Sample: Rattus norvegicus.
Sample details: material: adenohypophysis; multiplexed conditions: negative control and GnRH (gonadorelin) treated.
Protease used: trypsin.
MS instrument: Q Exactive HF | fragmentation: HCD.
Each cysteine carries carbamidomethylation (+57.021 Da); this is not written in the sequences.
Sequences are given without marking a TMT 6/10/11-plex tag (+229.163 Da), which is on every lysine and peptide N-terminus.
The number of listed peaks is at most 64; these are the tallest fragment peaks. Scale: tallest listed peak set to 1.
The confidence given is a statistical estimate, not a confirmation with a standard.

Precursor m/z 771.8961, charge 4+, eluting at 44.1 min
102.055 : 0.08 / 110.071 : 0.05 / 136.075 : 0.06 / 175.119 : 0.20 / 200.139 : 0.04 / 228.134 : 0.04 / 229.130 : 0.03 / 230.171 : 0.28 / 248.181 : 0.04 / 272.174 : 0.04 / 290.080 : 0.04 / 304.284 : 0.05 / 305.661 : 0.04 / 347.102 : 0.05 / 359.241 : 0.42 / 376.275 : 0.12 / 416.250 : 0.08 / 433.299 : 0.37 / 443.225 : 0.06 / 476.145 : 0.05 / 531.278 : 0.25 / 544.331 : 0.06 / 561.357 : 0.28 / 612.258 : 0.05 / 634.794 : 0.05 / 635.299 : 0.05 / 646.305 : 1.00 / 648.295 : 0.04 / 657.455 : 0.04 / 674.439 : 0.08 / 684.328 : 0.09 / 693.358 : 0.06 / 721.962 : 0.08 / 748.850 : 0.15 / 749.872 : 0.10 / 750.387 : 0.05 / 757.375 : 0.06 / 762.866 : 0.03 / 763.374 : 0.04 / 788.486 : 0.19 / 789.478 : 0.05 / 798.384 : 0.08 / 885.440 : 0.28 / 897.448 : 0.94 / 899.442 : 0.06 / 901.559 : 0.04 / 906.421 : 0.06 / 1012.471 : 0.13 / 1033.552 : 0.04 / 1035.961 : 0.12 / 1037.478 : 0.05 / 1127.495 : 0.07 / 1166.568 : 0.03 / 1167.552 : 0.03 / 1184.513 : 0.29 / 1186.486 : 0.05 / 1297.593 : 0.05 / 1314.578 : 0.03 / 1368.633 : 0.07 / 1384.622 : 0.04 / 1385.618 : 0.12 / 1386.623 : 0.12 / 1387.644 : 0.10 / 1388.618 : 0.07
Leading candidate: EHNFQPGDNVEVCEGELINLQGK
How sure: secure
Next best: none
Modifications: only the fixed ones; Calculated mass: 3083.5388 Da; Intensity explained: 34%; Protein match: Transcription elongation factor SPT5 (Supt5h, A0A8I5ZR84); Observed mass: 3083.555 Da
Assigned peaks: 102.055 -> Imm-E, 110.071 -> Imm-H, 230.171 -> tag ion, 305.661 -> b(3)^2, 347.102 -> int(CEG), 376.275 -> y(1), 433.299 -> y(2), 443.225 -> b(5)^2, 476.145 -> int(CEGE), 544.331 -> y(3)-NH3, 561.357 -> y(3), 612.258 -> int(PGDNVE), 634.794 -> b(9)^2, 635.299 -> b(9)^2 M+1, 674.439 -> y(4), 684.328 -> b(10)^2, 748.850 -> b(11)^2, 757.375 -> b(4), 788.486 -> y(5), 798.384 -> b(12)^2, 885.440 -> b(5), 901.559 -> y(6), 1035.961 -> b(16)^2
Likely co-fragmented peptide: WDDPYYDIAR (2+), giving 175.119 -> y(1), 359.241 -> y(3), 531.278 -> b(2), 646.305 -> b(3), 897.448 -> y(7), 906.421 -> b(5), 1012.471 -> y(8), 1127.495 -> y(9), 1184.513 -> b(7), 1297.593 -> b(8), 1368.633 -> b(9)